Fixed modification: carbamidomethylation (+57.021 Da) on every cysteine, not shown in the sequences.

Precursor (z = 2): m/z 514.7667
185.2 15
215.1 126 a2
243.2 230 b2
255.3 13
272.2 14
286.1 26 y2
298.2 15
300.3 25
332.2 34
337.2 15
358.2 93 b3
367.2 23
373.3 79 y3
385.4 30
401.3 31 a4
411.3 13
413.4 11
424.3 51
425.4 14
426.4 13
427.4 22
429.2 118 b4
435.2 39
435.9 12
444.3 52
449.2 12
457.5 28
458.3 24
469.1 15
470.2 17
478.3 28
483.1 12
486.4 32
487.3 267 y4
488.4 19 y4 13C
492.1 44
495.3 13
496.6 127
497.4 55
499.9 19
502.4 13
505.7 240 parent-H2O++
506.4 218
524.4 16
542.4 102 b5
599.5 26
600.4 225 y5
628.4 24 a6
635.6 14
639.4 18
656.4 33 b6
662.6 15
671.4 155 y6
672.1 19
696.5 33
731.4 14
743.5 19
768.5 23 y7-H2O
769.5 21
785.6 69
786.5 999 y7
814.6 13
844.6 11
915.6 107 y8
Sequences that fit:
1. IEDALNSTR[+10.0083] (firm, 99%)
PTMs: a heavy SILAC label on R9
Precursor mass error: +1.4 ppm
Cleavages seen: 7 of 8
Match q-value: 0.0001
Protein match: Chaperonin GroEL (groEL, A6QIM7)
Protein positions: 394-402
Taxon: Staphylococcus aureus
Observed mass: 1027.519 Da
Order not fixed by the main ion series: T8-R9

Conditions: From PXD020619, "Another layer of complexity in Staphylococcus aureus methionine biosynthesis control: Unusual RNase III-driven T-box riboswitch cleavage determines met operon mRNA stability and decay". Sampled organism(s): Staphylococcus aureus subsp. aureus str. Newman. The digesting enzyme was trypsin. Fragmentation = CID. MS2 resolution: low (0.5 m/z tolerance).